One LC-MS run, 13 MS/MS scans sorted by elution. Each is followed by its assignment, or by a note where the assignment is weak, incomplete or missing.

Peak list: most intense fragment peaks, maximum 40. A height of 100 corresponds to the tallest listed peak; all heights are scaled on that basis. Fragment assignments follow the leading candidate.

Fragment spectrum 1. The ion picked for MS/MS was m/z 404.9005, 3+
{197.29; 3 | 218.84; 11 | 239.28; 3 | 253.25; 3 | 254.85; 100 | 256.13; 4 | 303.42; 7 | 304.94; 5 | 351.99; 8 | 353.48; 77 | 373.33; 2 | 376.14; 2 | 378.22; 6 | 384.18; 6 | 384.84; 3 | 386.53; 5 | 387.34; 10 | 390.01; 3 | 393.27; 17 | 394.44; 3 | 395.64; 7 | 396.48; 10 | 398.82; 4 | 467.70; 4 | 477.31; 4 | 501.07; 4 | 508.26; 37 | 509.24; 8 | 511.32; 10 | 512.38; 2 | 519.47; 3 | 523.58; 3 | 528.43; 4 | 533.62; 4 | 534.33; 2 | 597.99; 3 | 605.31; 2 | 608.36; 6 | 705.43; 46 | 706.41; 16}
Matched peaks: 511.32 y5+ | 608.36 y6+ +P | 705.43 y7+ +P | 353.48 y7++ | 393.27 b3+ +VRH | 508.26 b4+ +D | 254.85 b4++ | 605.31 b5+ +P | 477.31 b9++ | 394.44 b3+ isotope | 509.24 b4+ isotope | 512.38 y5+ isotope | 706.41 y7+ isotope
Candidate: VRHDPPPPGLK
Estimated confidence: high
Molecular formula: C55H89N17O14; Precursor error: +1.8 ppm; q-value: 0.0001; Organism: Magallana gigas

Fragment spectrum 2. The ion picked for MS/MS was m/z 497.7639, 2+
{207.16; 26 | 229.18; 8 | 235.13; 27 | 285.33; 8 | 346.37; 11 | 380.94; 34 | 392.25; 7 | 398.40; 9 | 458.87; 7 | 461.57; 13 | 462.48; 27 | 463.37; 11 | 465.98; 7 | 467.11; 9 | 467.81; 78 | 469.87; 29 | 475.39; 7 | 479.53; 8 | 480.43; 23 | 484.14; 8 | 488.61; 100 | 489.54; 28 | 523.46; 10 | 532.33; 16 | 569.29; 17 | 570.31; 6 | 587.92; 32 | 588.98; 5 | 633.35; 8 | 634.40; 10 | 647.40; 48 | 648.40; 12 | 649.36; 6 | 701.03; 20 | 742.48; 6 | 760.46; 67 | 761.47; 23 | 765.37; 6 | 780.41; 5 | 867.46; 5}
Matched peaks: 346.37 y3+ +KAK | 532.33 y5+ +AD | 647.40 y6+ +D | 760.46 y7+ +L | 380.94 y7++ | 462.48 y8++ +Y | 235.13 b2+ +AY | 649.36 b6+ | 742.48 y7-H2O+ | 207.16 a2+ | 488.61 precursor-H2O++ | 648.40 y6+ isotope | 761.47 y7+ isotope
Candidate: AYLDADKAK
Estimated confidence: high
Molecular formula: C44H71N11O15; Precursor error: +0.1 ppm; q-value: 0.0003

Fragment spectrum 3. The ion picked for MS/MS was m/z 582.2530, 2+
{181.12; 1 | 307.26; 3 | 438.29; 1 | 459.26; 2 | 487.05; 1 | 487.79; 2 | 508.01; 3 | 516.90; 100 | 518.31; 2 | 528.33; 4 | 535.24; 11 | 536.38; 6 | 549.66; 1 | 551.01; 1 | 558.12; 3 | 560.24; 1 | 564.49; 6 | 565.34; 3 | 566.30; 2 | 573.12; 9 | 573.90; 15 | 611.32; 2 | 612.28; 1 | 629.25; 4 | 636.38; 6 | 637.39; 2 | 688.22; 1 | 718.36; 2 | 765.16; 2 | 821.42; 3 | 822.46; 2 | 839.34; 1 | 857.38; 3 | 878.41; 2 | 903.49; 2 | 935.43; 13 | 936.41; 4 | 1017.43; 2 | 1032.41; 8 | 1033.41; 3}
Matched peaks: 307.26 y2+ +C[Carbamidomethyl]K | 535.24 y4+ +PM | 636.38 y5+ +T | 821.42 y7+ +GQ | 935.43 y9+ +GG | 1032.41 y10+ +P | 516.90 y10++ | 528.33 b6+ | 629.25 b7+ +T | 857.38 b9+ +PM | 1017.43 b10+ +C[Carbamidomethyl] | 611.32 b7-H2O+ | 839.34 b9-H2O+ | 573.12 precursor-H2O++ | 637.39 y5+ isotope | 822.46 y7+ isotope | 936.41 y9+ isotope | 1033.41 y10+ isotope
Candidate: MPGGGQTPMC[Carbamidomethyl]K
Estimated confidence: high
Molecular formula: C46H78N14O15S3; Precursor error: -1.6 ppm; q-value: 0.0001

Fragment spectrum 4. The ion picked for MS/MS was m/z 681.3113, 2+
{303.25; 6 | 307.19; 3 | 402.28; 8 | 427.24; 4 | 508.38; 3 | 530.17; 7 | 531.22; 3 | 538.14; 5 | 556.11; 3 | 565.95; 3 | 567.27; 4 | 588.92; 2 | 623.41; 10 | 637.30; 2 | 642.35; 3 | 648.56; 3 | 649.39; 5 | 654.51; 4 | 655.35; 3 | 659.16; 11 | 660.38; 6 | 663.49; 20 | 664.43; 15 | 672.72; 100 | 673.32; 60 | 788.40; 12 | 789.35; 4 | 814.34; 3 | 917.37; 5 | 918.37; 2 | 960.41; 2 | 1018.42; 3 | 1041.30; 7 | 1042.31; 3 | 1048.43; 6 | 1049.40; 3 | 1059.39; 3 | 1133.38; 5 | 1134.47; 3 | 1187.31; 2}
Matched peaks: 303.25 y2+ +QR | 402.28 y3+ +V | 530.17 y4+ +Q | 659.16 y5+ +E | 788.40 y6+ +E | 917.37 y7+ +E | 1018.42 y8+ +T | 1133.38 y9+ +D | 567.27 y9++ | 960.41 b8+ | 1059.39 b9+ +V | 1187.31 b10+ +Q | 642.35 y5-NH3+ | 427.24 b4-H2O+ | 556.11 b5-H2O+ | 814.34 b7-H2O+ | 1041.30 b9-H2O+ | 672.72 precursor-H2O++ | 531.22 y4+ isotope | 789.35 y6+ isotope | 918.37 y7+ isotope | 1134.47 y9+ isotope
Candidate: EVDTEEEQVQR
Estimated confidence: high
Molecular formula: C54H88N16O25; Precursor error: -1.9 ppm; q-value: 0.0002

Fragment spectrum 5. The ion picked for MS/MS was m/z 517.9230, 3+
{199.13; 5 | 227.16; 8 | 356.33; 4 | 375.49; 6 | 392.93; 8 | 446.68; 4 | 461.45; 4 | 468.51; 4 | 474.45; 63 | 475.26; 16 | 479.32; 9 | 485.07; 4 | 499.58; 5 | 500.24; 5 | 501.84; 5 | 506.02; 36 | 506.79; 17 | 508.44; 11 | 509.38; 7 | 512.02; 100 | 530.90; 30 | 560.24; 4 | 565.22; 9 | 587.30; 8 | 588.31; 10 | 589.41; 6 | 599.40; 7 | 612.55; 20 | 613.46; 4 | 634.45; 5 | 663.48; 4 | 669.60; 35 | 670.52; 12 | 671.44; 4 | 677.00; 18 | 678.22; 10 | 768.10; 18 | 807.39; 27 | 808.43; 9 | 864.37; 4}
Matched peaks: 375.49 y3+ +SIR | 599.40 y5+ +SH | 392.93 y7++ +NA | 474.45 y8++ +Y | 530.90 y9++ +I | 612.55 y10++ +Y | 677.00 y11++ +E | 587.30 b5-H2O+ | 588.31 b5-NH3+ | 864.37 b7-H2O+ | 468.51 b8-H2O++
Candidate: QAEYIYNASHSIR
Estimated confidence: high
Molecular formula: C68H102N20O22; Precursor error: -0.4 ppm; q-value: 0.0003

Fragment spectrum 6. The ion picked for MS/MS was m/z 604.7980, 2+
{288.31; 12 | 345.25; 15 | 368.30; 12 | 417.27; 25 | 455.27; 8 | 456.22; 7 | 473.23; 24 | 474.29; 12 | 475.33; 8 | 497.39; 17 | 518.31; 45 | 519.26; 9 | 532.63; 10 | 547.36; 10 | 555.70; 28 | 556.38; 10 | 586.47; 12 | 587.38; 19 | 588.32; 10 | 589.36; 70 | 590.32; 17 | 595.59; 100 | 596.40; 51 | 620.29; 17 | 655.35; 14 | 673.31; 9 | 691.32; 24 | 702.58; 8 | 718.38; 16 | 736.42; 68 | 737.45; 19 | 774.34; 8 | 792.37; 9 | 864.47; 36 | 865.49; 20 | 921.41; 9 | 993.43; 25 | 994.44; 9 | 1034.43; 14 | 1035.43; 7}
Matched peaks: 288.31 y2+ +IR | 417.27 y3+ +E | 518.31 y4+ +T | 589.36 y5+ +A | 736.42 y6+ +F | 864.47 y7+ +Q | 993.43 y8+ +E | 497.39 y8++ | 345.25 b4+ | 473.23 b5+ +Q | 620.29 b6+ +F | 691.32 b7+ +A | 792.37 b8+ +T | 921.41 b9+ +E | 1034.43 b10+ +I | 718.38 y6-H2O+ | 455.27 b5-H2O+ | 673.31 b7-H2O+ | 774.34 b8-H2O+ | 595.59 precursor-H2O++ | 519.26 y4+ isotope | 590.32 y5+ isotope | 737.45 y6+ isotope | 865.49 y7+ isotope | 994.44 y8+ isotope | 1035.43 b10+ isotope
Candidate: SGAEQFATEIR
Estimated confidence: high
Molecular formula: C51H81N15O19; Precursor error: -1.5 ppm; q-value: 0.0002

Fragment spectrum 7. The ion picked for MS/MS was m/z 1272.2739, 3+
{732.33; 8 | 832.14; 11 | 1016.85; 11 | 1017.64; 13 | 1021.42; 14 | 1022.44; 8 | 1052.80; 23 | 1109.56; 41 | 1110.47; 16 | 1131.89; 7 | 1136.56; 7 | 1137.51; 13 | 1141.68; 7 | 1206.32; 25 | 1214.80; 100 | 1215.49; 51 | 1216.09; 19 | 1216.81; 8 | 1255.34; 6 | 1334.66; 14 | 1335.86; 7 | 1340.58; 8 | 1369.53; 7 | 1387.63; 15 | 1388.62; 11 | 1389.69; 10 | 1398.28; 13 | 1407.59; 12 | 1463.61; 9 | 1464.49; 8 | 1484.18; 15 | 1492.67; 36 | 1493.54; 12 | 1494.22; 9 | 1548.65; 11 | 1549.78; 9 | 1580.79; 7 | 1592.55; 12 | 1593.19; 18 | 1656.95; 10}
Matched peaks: 1021.42 y9+ | 1136.56 y10+ +D | 1463.61 y14+ | 732.33 y14++ | 1016.85 y19++ | 1052.80 y20++ +A | 1109.56 y21++ +N | 1214.80 y23++ +PI | 1492.67 y28++ | 1548.65 y29++ +L | 1592.55 y30++ +S | 1387.63 b12+ | 1340.58 b25++ | 1369.53 b12-H2O+ | 1580.79 b14-NH3+ | 1131.89 b20-H2O++ | 832.14 y16++ or b7+ | 1022.44 y9+ isotope | 1388.62 b12+ isotope | 1464.49 y14+ isotope
Candidate: FLDQQSLGNQQQPINANQQQAGGNVDTMNAAEKEK
Estimated confidence: fairly high
Molecular formula: C157H252N50O59S; Precursor error: +0.6 ppm; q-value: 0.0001

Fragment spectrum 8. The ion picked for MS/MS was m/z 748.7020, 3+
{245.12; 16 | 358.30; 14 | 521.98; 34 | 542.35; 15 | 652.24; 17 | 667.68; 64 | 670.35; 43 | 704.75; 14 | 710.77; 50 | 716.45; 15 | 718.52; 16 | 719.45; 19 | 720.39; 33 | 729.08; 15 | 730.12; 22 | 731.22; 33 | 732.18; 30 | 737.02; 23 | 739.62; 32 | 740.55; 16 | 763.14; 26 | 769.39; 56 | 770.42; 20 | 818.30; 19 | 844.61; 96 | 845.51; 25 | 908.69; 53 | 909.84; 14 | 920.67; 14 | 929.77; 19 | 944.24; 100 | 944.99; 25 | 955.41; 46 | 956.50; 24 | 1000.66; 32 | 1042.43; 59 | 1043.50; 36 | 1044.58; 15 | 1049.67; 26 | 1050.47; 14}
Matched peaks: 542.35 y4+ | 670.35 y5+ +Q | 769.39 y6+ +V | 955.41 y7+ +W | 1042.43 y8+ +S | 521.98 y8++ | 763.14 y13++ | 844.61 y14++ +Y | 908.69 y15++ +K | 944.24 y16++ +A | 1000.66 y17++ +I | 667.68 y17+++ | 245.12 b2+ +DE | 358.30 b3+ +I | 720.39 b6+ +AKY | 1049.67 b18++ | 652.24 y5-H2O+ | 770.42 y6+ isotope | 956.50 y7+ isotope | 1043.50 y8+ isotope
Candidate: DEIAKYPNASISWVQEEHK
Estimated confidence: high
Molecular formula: C100H150N26O33; Precursor error: -0.8 ppm; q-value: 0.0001

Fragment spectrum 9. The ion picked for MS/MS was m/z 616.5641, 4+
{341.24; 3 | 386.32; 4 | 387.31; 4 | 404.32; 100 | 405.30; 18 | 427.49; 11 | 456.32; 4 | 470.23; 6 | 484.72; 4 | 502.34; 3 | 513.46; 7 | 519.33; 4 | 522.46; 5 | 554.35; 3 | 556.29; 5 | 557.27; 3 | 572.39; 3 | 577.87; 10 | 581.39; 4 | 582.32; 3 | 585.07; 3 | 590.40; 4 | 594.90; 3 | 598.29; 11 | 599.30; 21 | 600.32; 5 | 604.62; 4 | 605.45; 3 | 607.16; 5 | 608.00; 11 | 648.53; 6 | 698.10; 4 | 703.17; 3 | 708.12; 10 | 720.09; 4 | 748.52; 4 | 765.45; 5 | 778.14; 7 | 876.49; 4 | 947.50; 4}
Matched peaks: 427.49 y8++ | 648.53 y13++ | 698.10 y14++ +V | 748.52 b15++
Candidate: VAPADVQDIC[Carbamidomethyl]VGNVGDPRPAVSAR
Estimated confidence: fairly high
Molecular formula: C103H171N33O35S; Precursor error: -2.6 ppm; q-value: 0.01

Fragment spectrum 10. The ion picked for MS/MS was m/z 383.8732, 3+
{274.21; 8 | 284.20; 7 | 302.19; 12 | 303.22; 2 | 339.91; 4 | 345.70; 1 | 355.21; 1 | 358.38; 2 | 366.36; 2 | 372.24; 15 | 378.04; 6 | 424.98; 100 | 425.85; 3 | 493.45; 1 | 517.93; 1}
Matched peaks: 424.98 y7++ | 302.19 b2+ +DW | 378.04 precursor-H2O+++
Candidate: DWAVIDKFR
Estimated confidence: fairly high
Molecular formula: C54H80N14O14; Precursor error: -0.1 ppm; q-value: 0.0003

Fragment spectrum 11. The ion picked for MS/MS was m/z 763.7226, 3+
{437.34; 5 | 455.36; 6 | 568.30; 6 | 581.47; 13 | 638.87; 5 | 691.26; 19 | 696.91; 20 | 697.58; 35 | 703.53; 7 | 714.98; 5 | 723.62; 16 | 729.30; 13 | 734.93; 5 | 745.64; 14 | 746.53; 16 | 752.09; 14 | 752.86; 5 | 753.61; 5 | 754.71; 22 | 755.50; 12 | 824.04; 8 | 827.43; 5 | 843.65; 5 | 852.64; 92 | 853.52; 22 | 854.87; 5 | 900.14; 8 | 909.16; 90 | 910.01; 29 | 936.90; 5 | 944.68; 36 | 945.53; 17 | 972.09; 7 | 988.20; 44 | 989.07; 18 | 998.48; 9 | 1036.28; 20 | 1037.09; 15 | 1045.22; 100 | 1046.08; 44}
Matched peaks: 581.47 y9++ | 638.87 y10++ +D | 703.53 y11++ +E | 824.04 y13++ +QL | 852.64 y14++ +G | 909.16 y15++ +L | 944.68 y16++ +A | 988.20 y17++ +S | 1045.22 y18++ +N | 734.93 y19+++ +L | 843.65 y14-H2O++ | 900.14 y15-H2O++ | 455.36 b5-H2O+ | 568.30 b6-H2O+ | 998.48 b18-H2O++
Candidate: SLNSALGQLEDEREKLETEK
Estimated confidence: fairly high
Molecular formula: C95H161N27O38; Precursor error: -1.6 ppm; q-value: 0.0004; Organism: Magallana gigas

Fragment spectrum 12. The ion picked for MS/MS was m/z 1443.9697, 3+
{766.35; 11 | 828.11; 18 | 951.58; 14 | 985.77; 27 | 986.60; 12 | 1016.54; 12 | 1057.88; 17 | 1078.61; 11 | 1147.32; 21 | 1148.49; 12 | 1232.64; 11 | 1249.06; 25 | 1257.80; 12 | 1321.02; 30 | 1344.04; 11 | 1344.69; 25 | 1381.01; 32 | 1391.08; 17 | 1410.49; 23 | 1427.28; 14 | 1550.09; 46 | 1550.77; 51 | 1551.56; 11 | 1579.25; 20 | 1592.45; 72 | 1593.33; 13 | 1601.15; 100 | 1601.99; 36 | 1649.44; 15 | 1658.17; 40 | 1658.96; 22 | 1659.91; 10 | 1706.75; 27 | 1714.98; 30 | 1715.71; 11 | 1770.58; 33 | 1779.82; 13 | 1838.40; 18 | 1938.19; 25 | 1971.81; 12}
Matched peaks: 1257.80 y10+ | 985.77 y18++ | 1147.32 y20++ +YC[Carbamidomethyl] | 1550.09 y27++ | 1658.17 y29++ +DT | 1344.04 y36+++ | 1016.54 b9+ | 1232.64 b11+ +DT | 1601.15 b29++ | 1592.45 b29-H2O++
Candidate: NWASSLDELDTPIETYSDYC[Carbamidomethyl]PTVAAGTDKHEYTSYSSR
Estimated confidence: low

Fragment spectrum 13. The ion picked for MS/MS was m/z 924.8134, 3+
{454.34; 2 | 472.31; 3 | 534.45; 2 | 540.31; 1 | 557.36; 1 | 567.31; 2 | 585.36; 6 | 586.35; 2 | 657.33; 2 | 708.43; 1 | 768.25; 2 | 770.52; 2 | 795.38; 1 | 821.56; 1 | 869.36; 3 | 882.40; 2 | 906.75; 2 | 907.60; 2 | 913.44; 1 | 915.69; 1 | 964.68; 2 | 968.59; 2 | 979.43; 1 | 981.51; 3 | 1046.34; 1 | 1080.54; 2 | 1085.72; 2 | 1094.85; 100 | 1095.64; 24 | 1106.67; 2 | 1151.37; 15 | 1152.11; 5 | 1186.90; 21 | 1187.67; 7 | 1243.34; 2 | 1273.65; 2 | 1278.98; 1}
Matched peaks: 1094.85 y20++ | 1151.37 y21++ +I | 1186.90 y22++ +A | 472.31 b5+ | 585.36 b6+ +I | 567.31 b6-H2O+ | 586.35 b6+ isotope
Candidate: TDAIAIPYGVTIDFDSLNAPHTATLR
Estimated confidence: fairly high
Molecular formula: C124H194N32O40; Precursor error: +1.9 ppm; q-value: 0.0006

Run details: Species of origin: Magallana gigas. Experimental condition: material: gill mitochondria; extract: phosphoprotein-enriched mitochondrial proteins. The protease here was trypsin. Fragmentation method: CID. Expect fragment mass errors of up to 0.5 m/z.